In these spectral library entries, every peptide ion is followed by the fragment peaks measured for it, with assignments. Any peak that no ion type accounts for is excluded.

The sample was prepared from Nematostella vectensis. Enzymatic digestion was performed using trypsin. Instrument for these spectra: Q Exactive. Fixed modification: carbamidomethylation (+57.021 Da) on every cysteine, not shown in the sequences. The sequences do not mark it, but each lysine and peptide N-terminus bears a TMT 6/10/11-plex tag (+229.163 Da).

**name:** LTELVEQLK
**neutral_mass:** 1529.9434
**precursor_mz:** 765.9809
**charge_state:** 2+
Peak m/z	I	label
101.07	0.05	immonium Q
102.06	0.04	immonium E
201.12	0.03	int. VE-28
229.12	0.02	int. VE
230.17	1.00	tag ion
231.10	0.03	int. TE
258.11	0.02	int. EQ
315.26	0.22	a1
343.25	0.37	b1
344.18	0.04	int. TEL
376.27	0.47	y1
416.31	0.03	a2
444.30	0.15	b2
489.36	0.21	y2
545.35	0.08	a3
555.33	0.03	b3-18
573.34	0.43	b3
600.39	0.04	y3-17
617.42	0.22	y3
728.45	0.04	y4-18
746.46	0.29	y4
785.49	0.33	b5
845.53	0.24	y5
886.54	0.03	a6
914.54	0.27	b6
958.61	0.17	y6
1014.60	0.04	a7
1042.60	0.25	b7
1087.65	0.10	y7
1155.68	0.12	b8
1188.70	0.27	y8
//
Conf.: 0.99

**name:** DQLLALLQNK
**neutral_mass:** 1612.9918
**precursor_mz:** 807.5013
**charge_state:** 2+
Peak m/z	I	label
101.07	0.03	immonium Q
230.17	1.00	tag ion
242.15	0.02	int. QL
298.21	0.02	int. LLA
345.20	0.35	b1
376.27	0.32	y1
445.26	0.11	a2
473.25	0.42	b2
473.29	0.04	y2-17
490.32	0.29	y2
558.34	0.21	a3
586.34	0.46	b3
601.35	0.06	y3-17
618.37	0.31	y3
671.43	0.11	a4
699.42	0.42	b4
714.43	0.03	y4-17
731.46	0.32	y4
770.46	0.56	b5
798.49	0.04	parent-18(2+)
798.99	0.19	parent-17(2+)
844.54	0.24	y5
855.55	0.03	a6
883.54	0.41	b6
898.55	0.03	y6-17
915.58	0.30	y6
968.63	0.03	a7
996.62	0.22	b7
1028.66	0.22	y7
1124.68	0.10	b8
1141.74	0.09	y8
1238.72	0.04	b9
1252.77	0.03	y9-17
1269.81	0.09	y9
//
Conf.: 0.99

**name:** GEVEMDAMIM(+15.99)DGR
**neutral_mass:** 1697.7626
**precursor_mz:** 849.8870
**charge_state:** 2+
Peak m/z	I	label
104.05	0.07	immonium M
112.09	0.06	immonium R-17
158.09	0.10	y1-17
175.12	0.14	y1
215.11	0.08	y2-17
230.17	0.41	tag ion
232.14	1.00	y2
287.19	0.08	b1
330.14	0.03	y3-17
347.17	0.06	y3
388.24	0.09	a2
416.23	0.22	b2
430.20	0.04	y4-64
487.31	0.06	a3
515.30	0.11	b3
543.29	0.03	y5-64
616.35	0.04	a4
644.34	0.19	b4
745.36	0.31	y7-64
775.38	0.07	b5
809.36	0.07	y7
840.88	0.04	parent-18(2+)
860.39	0.03	y8-64
890.41	0.47	b6
961.45	0.30	b7
991.43	0.07	y9-64
1064.49	0.04	a8
1092.49	0.29	b8
1120.47	0.07	y10-64
1177.57	0.12	a9
1205.57	0.09	b9
1219.54	0.08	y11-64
1348.58	0.03	y12-64
1403.63	0.17	b11-64
//
Conf.: 0.99